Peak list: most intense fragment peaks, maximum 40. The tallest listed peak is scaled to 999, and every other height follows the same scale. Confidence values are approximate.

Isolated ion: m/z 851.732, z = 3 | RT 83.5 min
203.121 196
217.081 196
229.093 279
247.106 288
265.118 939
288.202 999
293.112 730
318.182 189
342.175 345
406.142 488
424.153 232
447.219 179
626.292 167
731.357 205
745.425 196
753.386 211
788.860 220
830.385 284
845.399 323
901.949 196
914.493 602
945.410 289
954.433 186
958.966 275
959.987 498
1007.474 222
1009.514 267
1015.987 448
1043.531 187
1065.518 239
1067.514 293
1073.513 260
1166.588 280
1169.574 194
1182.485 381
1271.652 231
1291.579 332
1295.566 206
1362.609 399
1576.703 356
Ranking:
#1 EYMVNNLIDVASMKDGFSFNMK, probability 0.99
Modifications: none
Molecular formula: C112H173N27O35S3
From protein: Uncharacterized protein (A0A7M7TCF4)
Residues: 487-508
Taxon: Nasonia vitripennis
Precursor neutral mass: 2552.174 Da
Order not fixed by the main ion series: E1-Y2, D9-V10, S12-M13, G16-F17, S18-K22
Annotation: int. NN (229.093) | a2 (265.118) | b2 (293.112) | int. NNL (342.175) | b3-H2O (406.142) | b3 (424.153) | y5 (626.292) | y14++ (788.860) | y7 (830.385) | y15++ (845.399) | y16++ (901.949) | y8 (945.410) | y17++ (958.966) | y18-NH3++ (1007.474) | y18++ (1015.987) | y19++ (1065.518) | y9 (1073.513) | y11 (1291.579) | y12 (1362.609) | y14 (1576.703)

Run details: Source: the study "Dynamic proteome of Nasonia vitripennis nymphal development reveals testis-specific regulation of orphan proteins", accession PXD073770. The sample derives from Nasonia vitripennis. Digestion of the proteins employed trypsin. The experiment used Q Exactive HF as its mass spectrometer.